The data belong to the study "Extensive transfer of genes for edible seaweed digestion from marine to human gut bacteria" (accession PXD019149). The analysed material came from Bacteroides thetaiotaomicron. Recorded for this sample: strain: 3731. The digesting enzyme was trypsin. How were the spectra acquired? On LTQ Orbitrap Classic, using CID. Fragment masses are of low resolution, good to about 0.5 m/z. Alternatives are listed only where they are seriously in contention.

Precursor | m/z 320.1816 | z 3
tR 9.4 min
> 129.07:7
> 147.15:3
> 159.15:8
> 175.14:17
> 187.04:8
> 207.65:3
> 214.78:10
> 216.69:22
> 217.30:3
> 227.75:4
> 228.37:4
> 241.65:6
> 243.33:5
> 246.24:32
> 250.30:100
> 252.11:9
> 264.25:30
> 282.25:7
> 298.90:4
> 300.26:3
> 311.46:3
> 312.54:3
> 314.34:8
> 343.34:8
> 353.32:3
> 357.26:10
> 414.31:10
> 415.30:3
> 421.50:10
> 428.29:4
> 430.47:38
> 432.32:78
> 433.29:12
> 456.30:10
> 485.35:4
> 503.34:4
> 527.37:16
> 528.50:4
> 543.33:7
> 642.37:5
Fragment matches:
* 159.15 = y3++
* 175.14 = y1
* 216.69 = y4++
* 246.24 = y2
* 252.11 = y5++
* 264.25 = b5++
* 300.26 = y3-NH3
* 314.34 = precursor-H2O+++
* 357.26 = b3 or b7++
* 421.50 = y8-H2O++
* 430.47 = y8++
* 432.32 = y4
* 433.29 = y4 13C
* 456.30 = b4
* 503.34 = y5
* 527.37 = b5
* 528.50 = b5 13C
* 642.37 = b6
First choice: VKEVADAAR
Confidence: high, 99%
Close rivals: none found
Formula: C40H71N13O14
Calculated monoisotopic mass: 957.5243 Da
Mass error: -1.4 ppm
Matched intensity: 60%
Cleavages seen: 6 of 8
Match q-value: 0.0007
Protein's organism: Bacteroides thetaiotaomicron
Measured neutral mass: 957.523 Da
Order not shown by the fragments: K2-V4